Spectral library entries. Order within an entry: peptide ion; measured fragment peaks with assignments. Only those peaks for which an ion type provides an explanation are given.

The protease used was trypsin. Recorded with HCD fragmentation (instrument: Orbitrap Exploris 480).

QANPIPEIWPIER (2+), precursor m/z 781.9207
172.108 4% (a2)
175.119 5% (y1)
182.092 6% (b2-H2O)
183.076 6% (b2-NH3)
183.149 12% (int PI-CO)
200.103 17% (b2)
211.144 2% (int PI)
227.103 3% (int PE)
296.135 8% (b3-H2O)
297.119 12% (b3-NH3)
314.146 15% (b3)
325.187 5% (int NPI)
340.186 4% (int IPE)
393.188 3% (b4-H2O)
394.171 8% (b4-NH3)
411.198 5% (b4)
496.287 3% (y4-H2O)
497.270 4% (y4-NH3)
506.271 4% (b5-H2O)
507.254 2% (b5-NH3)
514.298 11% (y4)
520.282 7% (y8 2+)
524.281 3% (b5)
700.377 8% (y5)
772.915 4% (precursor-H2O 2+)
813.460 8% (y6)
942.504 3% (y7)
1039.556 100% (y8)
1152.640 4% (y9)
1249.693 34% (y10)
1363.736 7% (y11)
Conf.: secure, 99%

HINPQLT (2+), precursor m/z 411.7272
110.071 100% (imm. H)
120.065 40% (y1)
215.139 12% (y2-H2O)
223.156 26% (a2)
231.627 22% (b4 2+)
233.150 10% (y2)
251.151 29% (b2)
340.162 13% (int NPQ)
347.183 64% (b3-H2O)
365.193 78% (b3)
590.304 42% (b5)
Conf.: probable, 95%

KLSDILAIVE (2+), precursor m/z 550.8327
130.050 17% (y1-H2O)
148.060 78% (y1)
185.128 5% (int LA)
185.165 7% (int IV-CO)
201.123 4% (int LS)
213.160 7% (int IV)
247.129 62% (y2)
298.213 5% (int ILA)
316.150 7% (int LSD)
371.229 4% (b7 2+)
429.233 8% (int LSDI)
444.244 8% (b4)
529.332 5% (a5)
539.318 5% (b5-H2O)
557.329 20% (b5)
642.417 5% (a6)
652.408 6% (b6-H2O)
670.413 27% (b6)
713.454 14% (a7)
723.439 6% (b7-H2O)
741.450 100% (b7)
826.538 11% (a8)
854.534 55% (b8)
Conf.: secure, 99%